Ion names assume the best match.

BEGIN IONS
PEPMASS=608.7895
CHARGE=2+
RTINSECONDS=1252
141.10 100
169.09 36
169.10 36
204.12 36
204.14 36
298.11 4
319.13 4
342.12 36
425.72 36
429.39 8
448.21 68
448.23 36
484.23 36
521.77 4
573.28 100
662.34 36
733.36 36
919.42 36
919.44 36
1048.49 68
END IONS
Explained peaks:
a2	141.10
b2	169.09
y2	204.14
y4	448.21
y11++	573.28
y6	662.34
y7	733.36
y9	919.44
y10	1048.49
Match: APEDAATLEDGK (99%)
Modifications: none
Molecular formula: C50H81N13O22
Theoretical neutral mass: 1215.5619 Da
Error: +2.1 ppm
Explained intensity: 65%
Bonds covered: 7 of 11
Protein match: Protein disulfide-isomerase (QYE76_017973, A0AAD8PJ50)
Location: 156-167
Organism: Lolium multiflorum
Measured neutral mass: 1215.564 Da
Residues whose order the peaks leave open: D4-A5, T7-L8, E9-D10, G11-K12

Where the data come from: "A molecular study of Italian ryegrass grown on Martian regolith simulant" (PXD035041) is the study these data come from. This sample is of Lolium multiflorum origin. Protein cleavage by trypsin. The instrument in this experiment was TripleTOF 6600.